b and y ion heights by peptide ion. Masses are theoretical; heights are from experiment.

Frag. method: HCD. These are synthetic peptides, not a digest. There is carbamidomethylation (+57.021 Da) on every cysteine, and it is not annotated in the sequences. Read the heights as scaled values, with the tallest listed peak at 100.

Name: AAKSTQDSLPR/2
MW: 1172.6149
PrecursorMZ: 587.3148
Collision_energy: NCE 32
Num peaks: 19
143.081 3 b2
175.119 2 y1
271.176 4 b3
272.172 14 y2
358.208 7 b4
385.256 2 y3
459.256 2 b5
472.288 16 y4
516.278 38 y9^2+
551.796 9 y10^2+
587.315 100 y5
702.342 3 b7
715.373 9 y6
789.374 1 b8
816.421 21 y7
902.458 2 b9
903.453 54 y8
1031.548 5 y9
1102.585 1 y10

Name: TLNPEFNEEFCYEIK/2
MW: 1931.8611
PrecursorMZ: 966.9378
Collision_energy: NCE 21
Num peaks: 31
147.113 5 y1
215.139 21 b2
260.197 6 y2
329.182 24 b3
389.239 5 y3
426.235 1 b4
552.303 5 y4
555.277 4 b5
689.803 1 y10^2+
702.346 6 b6
712.333 8 y5
754.324 1 y11^2+
802.851 100 y12^2+
816.389 2 b7
859.402 9 y6
859.872 78 y13^2+
916.414 1 y14^2+
945.431 2 b8
988.444 8 y7
1074.474 2 b9
1117.487 7 y8
1221.542 1 b10
1231.530 16 y9
1378.598 13 y10
1381.573 1 b11
1507.641 4 y11
1544.636 1 b12
1604.694 43 y12
1673.679 1 b13
1718.737 5 y13
1786.763 1 b14

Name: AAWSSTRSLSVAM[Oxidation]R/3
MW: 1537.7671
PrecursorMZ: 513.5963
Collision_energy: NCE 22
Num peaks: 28
143.081 19 b2
175.119 1 y1
197.099 1 y3^2+
246.634 1 y4^2+
290.150 2 y5^2+
322.154 1 y2
329.161 9 b3
346.692 1 y6^2+
380.690 1 b7^2+
393.191 6 y3
416.193 5 b4
424.206 3 b8^2+
468.258 2 y8^2+
480.749 2 b9^2+
492.260 5 y4
518.782 8 y9^2+
524.265 2 b10^2+
562.298 34 y10^2+
579.292 17 y5
605.814 100 y11^2+
609.317 1 b12^2+
692.376 1 y6
698.854 88 y12^2+
734.372 8 y13^2+
779.408 1 y7
847.406 2 b8
960.490 1 b9
1047.522 1 b10

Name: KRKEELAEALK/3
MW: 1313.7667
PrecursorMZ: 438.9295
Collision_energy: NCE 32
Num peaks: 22
147.113 100 y1
260.197 17 y2
271.674 3 b4^2+
285.203 5 b2
331.234 19 y3
336.195 15 b5^2+
392.737 26 b6^2+
413.298 4 b3
428.256 19 b7^2+
460.277 22 y4
492.777 36 b8^2+
528.296 48 b9^2+
531.314 36 y5
542.341 8 b4
584.838 15 b10^2+
593.843 5 y10^2+
644.398 8 y6
671.383 13 b5
773.440 5 y7
784.468 7 b6
984.547 9 b8
1055.584 9 b9

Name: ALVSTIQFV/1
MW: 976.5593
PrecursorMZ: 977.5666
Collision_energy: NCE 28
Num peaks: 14
118.086 23 y1
185.128 51 b2
265.155 17 y2
284.197 100 b3
371.229 37 b4
393.213 67 y3
472.277 85 b5
506.297 19 y4
585.361 58 b6
607.345 6 y5
694.377 8 y6
713.419 48 b7
793.445 6 y7
860.488 47 b8

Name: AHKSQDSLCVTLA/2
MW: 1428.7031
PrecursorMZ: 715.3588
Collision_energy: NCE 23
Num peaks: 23
203.139 19 y2
209.103 19 b2
304.187 16 y3
337.198 6 b3
403.255 5 y4
424.230 1 b4
514.235 16 b9^2+
552.289 4 b5
563.286 6 y5
563.769 41 b10^2+
611.311 1 y11^2+
614.293 100 b11^2+
667.316 9 b6
670.835 91 b12^2+
676.370 1 y6
679.840 7 y12^2+
754.348 4 b7
867.432 17 b8
1027.463 12 b9
1093.519 1 y10
1126.531 32 b10
1221.614 8 y11
1227.579 13 b11

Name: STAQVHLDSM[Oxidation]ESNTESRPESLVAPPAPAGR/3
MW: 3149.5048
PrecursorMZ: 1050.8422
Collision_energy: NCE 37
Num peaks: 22
175.119 42 y1
189.087 40 b2
260.124 18 b3
388.183 60 b4
400.230 28 y4
487.251 24 b5
568.320 20 y6
624.310 46 b6
665.373 100 y7
709.399 29 y14^2+
736.410 35 y8
737.394 30 b7
752.915 45 y15^2+
835.478 18 y9
968.498 30 y19^2+
1033.019 25 y20^2+
1150.053 15 y22^2+
1207.566 19 y23^2+
1208.058 44 b22^2+
1261.690 44 y13
1264.108 15 y24^2+
1292.103 31 b24^2+

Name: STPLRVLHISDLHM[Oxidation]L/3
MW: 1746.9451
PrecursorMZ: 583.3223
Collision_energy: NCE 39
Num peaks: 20
132.102 17 y1
189.087 74 b2
279.137 55 y2
366.173 15 y6^2+
416.196 54 y3
452.772 50 b8^2+
509.314 19 b9^2+
529.280 25 y4
552.830 10 b10^2+
555.325 28 b5
610.343 81 b11^2+
654.393 32 b6
666.885 9 b12^2+
731.339 26 y6
767.477 100 b7
780.440 24 y13^2+
844.423 12 y7
904.536 46 b8
1219.679 30 b11
1332.763 5 b12

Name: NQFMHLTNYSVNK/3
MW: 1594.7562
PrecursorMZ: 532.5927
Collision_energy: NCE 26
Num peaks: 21
131.081 5 y2^2+
147.113 13 y1
243.109 32 b2
261.156 21 y2
305.663 8 y5^2+
329.642 1 b5^2+
360.224 17 y3
362.685 1 y6^2+
390.177 5 b3
447.256 39 y4
538.280 43 y9^2+
603.800 39 y10^2+
610.320 26 y5
658.277 4 b5
677.335 100 y11^2+
724.362 27 y6
741.364 12 y12^2+
825.410 29 y7
938.494 14 y8
986.451 2 b8
1075.553 7 y9

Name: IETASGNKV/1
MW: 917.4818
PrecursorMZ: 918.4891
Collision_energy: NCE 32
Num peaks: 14
243.134 49 b2
246.181 43 y2
344.182 40 b3
360.224 33 y3
415.219 20 b4
417.246 69 y4
502.251 11 b5
504.278 100 y5
559.272 28 b6
575.315 48 y6
673.315 26 b7
676.362 92 y7
801.410 25 b8
805.405 25 y8

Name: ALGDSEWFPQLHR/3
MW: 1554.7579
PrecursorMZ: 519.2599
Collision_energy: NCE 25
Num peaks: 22
175.119 2 y1
185.128 14 b2
242.150 1 b3
312.178 3 y2
325.690 7 y5^2+
357.177 1 b4
399.224 2 y6^2+
425.262 2 y3
444.209 1 b5
492.264 4 y7^2+
553.320 2 y4
556.785 2 y8^2+
573.251 1 b6
600.301 10 y9^2+
650.373 31 y5
657.815 5 y10^2+
686.326 100 y11^2+
742.868 7 y12^2+
759.331 2 b7
797.442 10 y6
906.399 1 b8
983.521 4 y7

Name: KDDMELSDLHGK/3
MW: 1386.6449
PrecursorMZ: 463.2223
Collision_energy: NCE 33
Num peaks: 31
147.113 9 y1
171.100 7 y3^2+
204.134 41 y2
227.642 16 y4^2+
244.129 27 b2
245.602 1 b4^2+
285.156 7 y5^2+
310.123 1 b5^2+
328.672 31 y6^2+
341.193 92 y3
359.156 24 b3
366.665 1 b6^2+
385.214 7 y7^2+
410.181 2 b7^2+
449.735 1 y8^2+
454.277 49 y4
490.197 40 b4
515.255 1 y9^2+
569.304 37 y5
572.769 1 y10^2+
619.239 67 b5
621.277 2 b11^2+
630.282 3 y11^2+
656.336 100 y6
732.323 10 b6
769.420 20 y7
819.355 1 b7
898.463 6 y8
934.382 4 b8
1029.503 1 y9
1047.466 1 b9

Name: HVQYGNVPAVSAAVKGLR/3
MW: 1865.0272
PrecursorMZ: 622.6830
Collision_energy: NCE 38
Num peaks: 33
175.119 17 y1
237.135 32 b2
237.163 3 y4^2+
286.698 2 y5^2+
288.203 4 y2
293.143 5 b5^2+
322.216 5 y6^2+
345.224 16 y3
350.164 6 b6^2+
357.735 6 y7^2+
365.193 20 b3
399.698 15 b7^2+
401.251 10 y8^2+
448.225 3 b8^2+
450.785 3 y9^2+
473.319 25 y4
486.303 1 y10^2+
528.257 16 b4
533.277 1 b10^2+
534.830 10 y11^2+
572.388 23 y5
585.278 14 b5
643.425 35 y6
699.321 77 b6
714.462 30 y7
798.389 71 b7
801.494 100 y8
900.562 39 y9
966.479 18 b9
971.600 34 y10
1068.652 89 y11
1167.721 1 y12
1338.785 1 y14